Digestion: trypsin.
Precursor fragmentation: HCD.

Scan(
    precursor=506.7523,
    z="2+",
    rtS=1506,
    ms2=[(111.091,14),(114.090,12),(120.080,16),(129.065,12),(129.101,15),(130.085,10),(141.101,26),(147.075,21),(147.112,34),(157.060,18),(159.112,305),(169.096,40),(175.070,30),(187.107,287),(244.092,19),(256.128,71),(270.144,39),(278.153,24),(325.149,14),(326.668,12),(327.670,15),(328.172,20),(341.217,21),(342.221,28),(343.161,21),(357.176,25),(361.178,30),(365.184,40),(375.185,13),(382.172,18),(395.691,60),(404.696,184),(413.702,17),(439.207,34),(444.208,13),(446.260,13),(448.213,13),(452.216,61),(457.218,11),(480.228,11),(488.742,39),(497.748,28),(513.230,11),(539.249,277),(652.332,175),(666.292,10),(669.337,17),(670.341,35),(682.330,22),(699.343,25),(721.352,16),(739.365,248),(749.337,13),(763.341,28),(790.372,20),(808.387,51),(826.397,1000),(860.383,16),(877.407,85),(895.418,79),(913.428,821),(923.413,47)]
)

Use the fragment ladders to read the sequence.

Precursor record: m/z 506.7523 | charge 2+ | neutral mass 1011.490 Da.

y ions, from the C-terminus, starting at water plus a proton (19.018):
y1 147.112: +128.094 = K
y2 278.153: +131.041 = M
y3 365.184: +87.031 = S
y4 452.216: +87.032 = S
y5 539.249: +87.033 = S
y6 652.332: +113.083 = L/I
y7 739.365: +87.033 = S
y8 826.397: +87.032 = S
y9 913.428: +87.031 = S
Gap from the last y ion to MH+: 99.07 = V

The peptide that matches is VSSSLSSSMK, with a calculated mass of 1011.491 Da. Telling L from I takes more than these masses.

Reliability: high, 99%
Fragment assignments:
- y1+ +K, 147.112
- y2+ +M, 278.153
- y3+ +S, 365.184
- y4+ +S, 452.216
- y5+ +S, 539.249
- y6+ +L, 652.332
- y6++, 326.668
- y7+ +S, 739.365
- y8+ +S, 826.397
- y8++, 413.702
- y9+ +S, 913.428
- y9++, 457.218
- b2+ +VS, 187.107
- y1-H2O+, 129.101
- y1-NH3+, 130.085
- y7-H2O+, 721.352
- y8-H2O+, 808.387
- y8-H2O++, 404.696
- y9-H2O+, 895.418
- y9-H2O++, 448.213
- b2-H2O+, 169.096
- b3-H2O+, 256.128
- b4-H2O+, 343.161
- a2+, 159.112
- prec-H2O++, 497.748
- internal SS-CO, 147.075
- internal SS-H2O, 157.060
- internal SS, 175.070
- internal SSSL, 375.185